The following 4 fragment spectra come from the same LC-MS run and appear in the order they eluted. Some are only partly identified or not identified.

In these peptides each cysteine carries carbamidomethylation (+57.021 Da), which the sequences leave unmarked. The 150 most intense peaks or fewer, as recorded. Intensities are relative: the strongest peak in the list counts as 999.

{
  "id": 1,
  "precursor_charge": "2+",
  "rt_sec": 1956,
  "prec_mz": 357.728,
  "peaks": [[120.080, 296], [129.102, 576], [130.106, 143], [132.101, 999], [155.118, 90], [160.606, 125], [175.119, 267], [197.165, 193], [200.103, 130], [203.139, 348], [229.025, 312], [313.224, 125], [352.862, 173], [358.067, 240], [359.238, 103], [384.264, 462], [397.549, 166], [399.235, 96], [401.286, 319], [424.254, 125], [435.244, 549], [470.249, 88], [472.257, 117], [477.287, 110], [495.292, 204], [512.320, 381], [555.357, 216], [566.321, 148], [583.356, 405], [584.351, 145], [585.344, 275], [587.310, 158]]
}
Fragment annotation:
  132.101 y1
  203.139 y2
  399.235 b4
  512.320 b5
  583.356 b6
  495.292 b5-NH3
  555.357 a6
Peptide matches:
- KAQALAI	40%
- KALAQAL	15%
- none of these	45%
More than one sequence is compatible with the scan.

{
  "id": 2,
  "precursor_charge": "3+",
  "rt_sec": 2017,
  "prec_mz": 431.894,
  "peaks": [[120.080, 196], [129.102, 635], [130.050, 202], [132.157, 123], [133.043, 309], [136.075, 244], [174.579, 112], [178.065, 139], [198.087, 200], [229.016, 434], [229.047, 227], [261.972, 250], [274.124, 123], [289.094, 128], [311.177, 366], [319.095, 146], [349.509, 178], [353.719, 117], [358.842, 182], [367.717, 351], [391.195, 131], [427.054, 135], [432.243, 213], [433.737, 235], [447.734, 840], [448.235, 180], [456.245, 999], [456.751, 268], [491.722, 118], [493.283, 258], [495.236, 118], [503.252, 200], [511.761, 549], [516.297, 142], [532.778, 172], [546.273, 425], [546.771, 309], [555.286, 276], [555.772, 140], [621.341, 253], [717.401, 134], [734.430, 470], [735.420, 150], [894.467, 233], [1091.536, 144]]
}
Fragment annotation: none
Peptide matches: none found

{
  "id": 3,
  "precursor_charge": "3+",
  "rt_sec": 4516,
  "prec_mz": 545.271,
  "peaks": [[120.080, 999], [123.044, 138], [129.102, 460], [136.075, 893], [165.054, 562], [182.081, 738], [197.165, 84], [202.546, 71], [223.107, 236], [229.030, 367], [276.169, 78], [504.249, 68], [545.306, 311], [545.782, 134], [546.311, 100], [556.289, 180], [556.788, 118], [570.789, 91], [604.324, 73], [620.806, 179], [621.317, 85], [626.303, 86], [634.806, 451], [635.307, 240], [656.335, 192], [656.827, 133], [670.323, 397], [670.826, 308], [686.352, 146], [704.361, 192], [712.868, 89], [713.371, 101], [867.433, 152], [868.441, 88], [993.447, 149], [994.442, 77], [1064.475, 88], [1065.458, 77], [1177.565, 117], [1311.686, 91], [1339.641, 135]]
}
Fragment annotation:
  182.081 y1
  276.169 b2
  634.806 b10++
  1339.641 b11
  670.323 b11++
  120.080 F immonium
  136.075 Y immonium
  635.307 b10++ isotope
  670.826 b11++ isotope
Peptide matches:
- KFACFERTVEALY	90%
Elemental formula: C75H112N18O21S

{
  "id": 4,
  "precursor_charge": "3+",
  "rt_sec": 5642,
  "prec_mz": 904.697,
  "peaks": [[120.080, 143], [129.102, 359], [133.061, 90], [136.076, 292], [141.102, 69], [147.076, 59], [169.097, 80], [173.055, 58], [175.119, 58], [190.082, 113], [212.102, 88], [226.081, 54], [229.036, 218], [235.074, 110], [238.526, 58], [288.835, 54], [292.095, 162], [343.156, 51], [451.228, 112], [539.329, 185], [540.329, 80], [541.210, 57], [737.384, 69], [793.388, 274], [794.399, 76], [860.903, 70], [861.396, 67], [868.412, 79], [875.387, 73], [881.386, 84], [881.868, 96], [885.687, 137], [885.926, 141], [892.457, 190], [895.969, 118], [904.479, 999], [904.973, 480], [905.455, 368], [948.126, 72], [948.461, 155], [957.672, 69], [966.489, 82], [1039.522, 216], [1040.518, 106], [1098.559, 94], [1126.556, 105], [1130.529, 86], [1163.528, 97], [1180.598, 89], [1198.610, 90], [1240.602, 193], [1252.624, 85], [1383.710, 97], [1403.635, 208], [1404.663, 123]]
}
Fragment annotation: none
Peptide matches: no peptide assigned

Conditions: The sample was obtained from Homo sapiens. The sample: material: frontal cortex; clinical group: Alzheimer's disease. Proteins were proteolysed with Lys-N. Instrument = Orbitrap Eclipse; fragmentation = HCD.